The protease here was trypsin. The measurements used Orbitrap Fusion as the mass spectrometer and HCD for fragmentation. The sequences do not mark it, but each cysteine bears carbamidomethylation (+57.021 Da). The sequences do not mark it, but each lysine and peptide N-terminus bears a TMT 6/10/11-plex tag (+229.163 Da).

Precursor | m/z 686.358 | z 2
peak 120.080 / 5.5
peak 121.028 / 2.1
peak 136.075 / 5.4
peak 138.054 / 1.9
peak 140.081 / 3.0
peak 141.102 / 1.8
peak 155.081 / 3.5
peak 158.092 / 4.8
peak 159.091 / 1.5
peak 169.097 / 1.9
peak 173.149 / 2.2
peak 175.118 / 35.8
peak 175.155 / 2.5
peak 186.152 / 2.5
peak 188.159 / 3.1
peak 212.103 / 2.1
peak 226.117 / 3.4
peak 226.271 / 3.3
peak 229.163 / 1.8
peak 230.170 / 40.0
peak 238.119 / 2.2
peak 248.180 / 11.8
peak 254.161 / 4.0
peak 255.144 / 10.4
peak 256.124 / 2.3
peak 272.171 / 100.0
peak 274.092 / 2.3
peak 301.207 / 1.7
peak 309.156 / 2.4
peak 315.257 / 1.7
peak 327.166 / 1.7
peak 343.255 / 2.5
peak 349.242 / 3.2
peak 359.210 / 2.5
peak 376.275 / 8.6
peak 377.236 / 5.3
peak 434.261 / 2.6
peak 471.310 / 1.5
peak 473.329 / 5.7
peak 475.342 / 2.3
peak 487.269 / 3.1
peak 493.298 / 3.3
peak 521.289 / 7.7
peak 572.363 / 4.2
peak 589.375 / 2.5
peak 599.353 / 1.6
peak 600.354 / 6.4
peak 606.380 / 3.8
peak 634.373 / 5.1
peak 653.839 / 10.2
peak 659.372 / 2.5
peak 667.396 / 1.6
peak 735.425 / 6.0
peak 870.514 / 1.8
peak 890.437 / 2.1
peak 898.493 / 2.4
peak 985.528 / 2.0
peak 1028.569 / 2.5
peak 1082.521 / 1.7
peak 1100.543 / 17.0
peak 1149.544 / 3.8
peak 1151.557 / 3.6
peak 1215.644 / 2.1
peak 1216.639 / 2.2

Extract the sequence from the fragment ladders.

Precursor neutral mass is 1370.701 Da (m/z 686.358, charge state 2+).

The b ions, taken from the N-terminus, build up from a proton (1.007):
b1 377.236: +376.229 = F with the terminal +229.16
b2 434.261: +57.025 = G
b3 521.289: +87.028 = S
b4 634.373: +113.084 = L/I
b5 735.425: +101.052 = T
b6 898.493: +163.068 = Y
b7 985.528: +87.035 = S
b8 1100.543: +115.015 = D
Last b ion to whole peptide (MH+, less water): 253.16 = a gap that fits P + R (order open)

So far the sequence reads FGSLTYSD{253.16}, with masses in place of the unread parts. Any L could be I.

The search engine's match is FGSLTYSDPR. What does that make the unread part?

PR weighs 253.154, for the gap of 253.16.
Total: 1370.703 Da calculated, 1370.701 Da from the precursor.

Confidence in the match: 0.99
Interpreted peaks: 120.080: Imm-F, 136.075: Imm-Y, 158.092: y1-NH3, 175.118: y1, 230.170: intact tag, 254.161: y2-H2O, 255.144: y2-NH3, 272.171: y2, 349.242: a1, 377.236: b1, 434.261: b2, 493.298: a3, 521.289: b3, 606.380: a4, 634.373: b4, 735.425: b5, 898.493: b6, 985.528: b7, 1082.521: b8-H2O, 1100.543: b8